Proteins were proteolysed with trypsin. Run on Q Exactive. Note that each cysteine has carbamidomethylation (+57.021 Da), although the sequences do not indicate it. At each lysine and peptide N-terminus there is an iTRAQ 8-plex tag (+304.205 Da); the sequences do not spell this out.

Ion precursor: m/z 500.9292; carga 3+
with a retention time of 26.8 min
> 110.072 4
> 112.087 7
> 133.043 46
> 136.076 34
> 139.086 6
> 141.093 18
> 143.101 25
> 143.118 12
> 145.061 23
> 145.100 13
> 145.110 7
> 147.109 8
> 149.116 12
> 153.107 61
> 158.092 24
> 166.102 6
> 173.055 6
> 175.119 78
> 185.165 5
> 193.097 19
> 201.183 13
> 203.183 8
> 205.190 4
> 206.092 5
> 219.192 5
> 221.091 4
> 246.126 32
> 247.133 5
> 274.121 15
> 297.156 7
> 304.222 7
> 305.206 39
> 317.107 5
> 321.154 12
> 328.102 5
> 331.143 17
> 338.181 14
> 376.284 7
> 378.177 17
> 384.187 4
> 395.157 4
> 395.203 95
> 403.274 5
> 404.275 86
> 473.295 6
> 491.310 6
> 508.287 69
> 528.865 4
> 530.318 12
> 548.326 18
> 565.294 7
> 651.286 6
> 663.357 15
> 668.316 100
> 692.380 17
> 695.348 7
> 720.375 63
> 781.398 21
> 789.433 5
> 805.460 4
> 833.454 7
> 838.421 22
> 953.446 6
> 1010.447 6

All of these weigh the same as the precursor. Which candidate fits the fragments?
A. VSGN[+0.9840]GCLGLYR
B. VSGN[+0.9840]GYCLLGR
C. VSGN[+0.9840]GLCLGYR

(C)
Matches (b and y ions) = 11 for A, 9 for B and 14 for C.

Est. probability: 99%
Fragment assignments: 175.119 = y1 | 338.181 = y2 | 395.203 = y3 | 508.287 = y4 | 668.316 = y5 | 781.398 = y6 | 838.421 = y7 | 953.446 = y8 | 1010.447 = y9 | 404.275 = b1 | 491.310 = b2 | 548.326 = b3 | 663.357 = b4 | 720.375 = b5 | 833.454 = b6 | 158.092 = y1-NH3 | 321.154 = y2-NH3 | 378.177 = y3-NH3 | 651.286 = y5-NH3 | 473.295 = b2-H2O | 530.318 = b3-H2O | 376.284 = a1 | 692.380 = a5 | 145.061 = internal SG | 173.055 = internal GN[+0.9840] | 193.097 = internal GY-CO | 221.091 = internal GY | 246.126 = internal LC-CO | 274.121 = internal LC | 317.107 = internal SGN[+0.9840]G | 331.143 = internal GLC | 112.087 = imm. R-NH3 | 133.043 = imm. C(cam) | 136.076 = imm. Y